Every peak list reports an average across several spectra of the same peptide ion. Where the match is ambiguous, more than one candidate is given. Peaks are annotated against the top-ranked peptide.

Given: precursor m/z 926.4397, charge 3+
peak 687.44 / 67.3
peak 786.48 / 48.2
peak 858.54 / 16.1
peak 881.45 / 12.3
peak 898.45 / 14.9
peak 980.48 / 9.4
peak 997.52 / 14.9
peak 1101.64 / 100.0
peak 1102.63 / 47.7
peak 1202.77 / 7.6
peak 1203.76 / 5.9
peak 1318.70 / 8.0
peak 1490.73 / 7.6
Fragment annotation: y6 = 687.44, y7 +V = 786.48, y10 +PFA = 1101.64, y11 +T = 1202.77, b9 = 898.45, b10 +V = 997.52, b9-NH3 = 881.45, b10-NH3 = 980.48, y11 iso1 = 1203.76
Best candidate: VLGENGQEAVGSM[Oxidation]GDDTPFAVLSSQPR
Probability correct: 60%

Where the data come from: The sample was obtained from Escherichia coli. Acquired with HCD fragmentation. Expect fragment mass errors of up to 0.5 m/z.